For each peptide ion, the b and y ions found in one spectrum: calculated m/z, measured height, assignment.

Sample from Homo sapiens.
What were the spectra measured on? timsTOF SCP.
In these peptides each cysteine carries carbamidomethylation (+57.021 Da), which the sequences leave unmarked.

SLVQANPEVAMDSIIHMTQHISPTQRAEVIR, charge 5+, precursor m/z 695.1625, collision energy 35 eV
300.192 341 b3
499.287 524 b5
535.309 524 y9++
578.825 999 y10++
587.351 308 y5
613.330 233 b6
635.367 807 y11++
710.383 100 b7
743.452 166 y6
767.926 533 y13++
818.450 575 y14++
883.970 383 y15++
952.500 541 y16++
1009.042 441 y17++
1065.584 441 y18++
1069.611 383 y9

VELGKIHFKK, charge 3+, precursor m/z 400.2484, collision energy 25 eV
229.118 606 b2
275.208 606 y2
399.224 553 b4
422.276 584 y3
429.271 999 y7++
485.813 691 y8++
527.319 404 b5
550.335 361 y9++
559.335 595 y4
672.419 733 y5
857.536 903 y7

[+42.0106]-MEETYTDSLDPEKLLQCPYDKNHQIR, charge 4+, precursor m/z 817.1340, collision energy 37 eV
303.101 999 b2
398.233 906 y6++
416.262 556 y3
432.144 536 b3
455.746 814 y7++
533.191 721 b4
553.320 773 y4
585.804 556 y9++
665.820 999 y10++
667.363 577 y5
729.849 628 y11++
786.391 494 y12++
795.458 793 y6
797.302 360 b6
906.981 494 y14++
971.502 762 y15++
1073.549 577 y8
1170.601 494 y9
1235.113 536 y20++

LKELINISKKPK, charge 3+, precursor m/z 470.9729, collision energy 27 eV
244.166 643 y2
294.197 405 y5++
350.739 734 y6++
371.229 307 b3
372.261 230 y3
407.761 293 y7++
464.303 133 y8++
484.313 489 b4
500.355 419 y4
520.845 999 y9++
584.377 671 b10++
585.366 999 y10++
587.388 454 y5
597.397 447 b5
649.414 363 y11++
700.472 328 y6
814.515 384 y7
824.524 70 b7
927.599 293 y8
1040.683 230 y9

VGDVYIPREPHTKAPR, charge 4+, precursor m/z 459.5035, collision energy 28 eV
272.124 327 b3
272.172 283 y2
343.209 402 y3
355.209 654 y6++
371.193 491 b4
403.735 230 y7++
450.751 323 b8++
471.304 340 y4
546.307 314 y9++
572.352 225 y5
594.833 999 y10++
647.340 44 b6
651.375 323 y11++
709.410 97 y6
732.907 393 y12++
782.441 106 y13++
806.463 172 y7
839.955 261 y14++
935.506 212 y8

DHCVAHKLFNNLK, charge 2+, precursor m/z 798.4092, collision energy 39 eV
253.093 789 b2
413.124 736 b3
488.283 999 y4
635.351 894 y5
748.435 701 y6
848.383 789 b7
876.530 946 y7
961.467 315 b8

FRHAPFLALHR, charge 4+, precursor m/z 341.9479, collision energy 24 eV
304.177 976 b2
305.166 581 b5++
312.178 500 y2
425.262 999 y3
441.236 534 b3
496.299 604 y4
512.273 558 b4
609.383 593 y5
756.394 697 b6

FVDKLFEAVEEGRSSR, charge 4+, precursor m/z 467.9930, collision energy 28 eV
281.656 617 y5++
346.178 500 y6++
349.183 617 y3
410.699 755 y7++
460.233 500 y8++
495.752 701 y9++
560.273 999 y10++
562.306 861 y5
633.807 670 y11++
690.349 701 y12++
811.910 744 y14++

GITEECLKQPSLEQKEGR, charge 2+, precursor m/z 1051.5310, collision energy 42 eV
361.183 999 y3
489.278 676 y4
617.337 746 y5
803.360 774 b7
1043.548 492 y9
1059.514 619 b9

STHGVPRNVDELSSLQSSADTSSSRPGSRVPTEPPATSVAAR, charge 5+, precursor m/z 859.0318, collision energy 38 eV
326.146 594 b3
383.167 465 b4
435.246 959 y9++
482.236 742 b5
532.268 554 b10++
596.789 465 b11++
653.331 999 b12++
740.363 465 b14++
772.431 386 y8
796.905 811 b15++
798.429 583 y16++
846.955 425 y17++
860.934 465 b16++
869.484 544 y9
1192.571 208 b11
1242.625 435 y25++

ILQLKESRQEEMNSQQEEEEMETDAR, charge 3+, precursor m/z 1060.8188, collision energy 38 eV
246.156 571 y2
355.234 445 b3
468.318 378 b4
677.870 378 b11++
722.314 76 y6
725.456 201 b6
800.412 235 b13++
812.488 588 b7
907.957 378 b15++
980.399 311 y8
1036.507 999 b17++
1109.442 386 y9

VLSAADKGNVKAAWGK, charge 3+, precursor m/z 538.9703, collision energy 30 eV
204.134 355 y2
300.192 284 b3
343.198 109 b7++
390.214 382 y3
461.251 311 y4
465.761 360 y9++
529.809 453 y10++
532.288 999 y5
542.311 147 b11++
587.322 311 y11++
613.349 136 b13++
622.841 546 y12++
658.359 519 y13++
660.383 273 y6
701.875 726 y14++
758.418 300 y15++
759.451 158 y7
856.452 71 b9
873.494 333 y8
930.516 229 y9

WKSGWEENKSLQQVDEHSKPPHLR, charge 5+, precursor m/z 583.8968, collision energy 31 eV
288.203 209 y2
310.187 440 y5++
315.182 254 b2
425.262 168 y3
486.280 272 y8++
522.315 509 y4
608.315 386 y10++
616.788 236 b10++
619.367 999 y5
657.849 300 y11++
721.879 291 y12++
737.360 218 b12++
747.462 86 y6
774.357 209 b6
834.494 404 y7
885.966 223 y15++
971.553 304 y8
1007.035 327 y17++
1215.623 209 y10